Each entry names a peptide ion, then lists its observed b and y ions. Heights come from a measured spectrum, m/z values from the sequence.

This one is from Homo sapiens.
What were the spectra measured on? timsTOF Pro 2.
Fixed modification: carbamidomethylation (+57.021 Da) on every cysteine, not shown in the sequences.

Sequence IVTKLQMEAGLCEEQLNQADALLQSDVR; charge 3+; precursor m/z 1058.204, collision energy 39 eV
389.214 48 y3
476.246 100 y4
555.386 40 b5
604.305 52 y5
683.445 34 b6
717.389 31 y6
814.486 57 b7
830.473 42 y7
901.510 45 y8
922.468 72 b16++
943.528 31 b8
994.971 27 y17++
1014.565 30 b9
1016.537 32 y9
1043.519 78 b18++
1071.587 15 b10
1079.038 92 b19++
1080.024 11 y19++
1087.574 50 y10
1172.070 12 b21++
1184.671 23 b11
1215.633 11 y11
1228.612 68 b22++
1285.154 14 b23++
1329.676 59 y12
1349.183 47 b24++
1366.155 31 y24++
1442.760 15 y13

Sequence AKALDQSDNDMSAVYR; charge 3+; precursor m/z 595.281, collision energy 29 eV
338.182 21 y2
384.261 21 b4
437.251 74 y3
478.219 36 y8++
499.287 33 b5
508.288 27 y4
529.741 25 b10++
595.320 100 y5
627.346 29 b6
714.378 20 b7
726.360 57 y6
829.405 20 b8
841.387 53 y7
943.448 31 b9
955.430 20 y8
1058.475 30 b10
1157.489 19 y10

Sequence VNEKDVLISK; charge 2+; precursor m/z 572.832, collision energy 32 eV
234.145 71 y2
343.161 22 b3
347.229 93 y3
460.313 49 y4
559.381 100 y5
586.283 58 b5
674.408 44 y6
685.352 53 b6
802.503 47 y7
931.546 24 y8
998.552 24 b9
1045.589 24 y9

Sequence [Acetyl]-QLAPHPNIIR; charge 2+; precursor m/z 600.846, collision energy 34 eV
284.160 56 b2
355.198 14 b3
686.362 100 b6
846.494 14 y7
917.532 90 y8
1030.616 15 y9

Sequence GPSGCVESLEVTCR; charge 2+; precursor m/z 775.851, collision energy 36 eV
335.150 55 y2
436.197 44 y3
459.166 58 b5
535.266 70 y4
558.234 50 b6
664.308 44 y5
687.277 39 b7
774.309 42 b8
777.392 19 y6
864.424 62 y7
993.467 100 y8
1092.535 70 y9
1115.504 48 b11
1252.566 33 y10
1309.588 45 y11

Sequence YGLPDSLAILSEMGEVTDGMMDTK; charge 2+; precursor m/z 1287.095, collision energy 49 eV
363.187 55 y3
494.228 30 y4
546.256 100 b5
682.290 62 y6
746.372 49 b7
797.317 13 y7
817.409 75 b8
898.365 47 y8
930.493 43 b9
997.433 90 y9
1043.577 26 b10
1126.475 16 y10
1130.609 16 b11
1183.497 48 y11
1259.652 26 b12
1314.537 44 y12
1390.692 13 b13
1443.580 13 y13
1447.714 14 b14
1530.612 14 y14
1576.756 13 b15
1643.696 13 y15
1675.825 17 b16

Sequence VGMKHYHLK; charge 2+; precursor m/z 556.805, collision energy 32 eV
260.197 30 y2
397.256 77 y3
553.292 43 b5
560.319 17 y4
697.378 36 y5
716.355 100 b6
825.473 16 y6
853.414 77 b7
956.513 35 y7
966.498 17 b8
1013.535 58 y8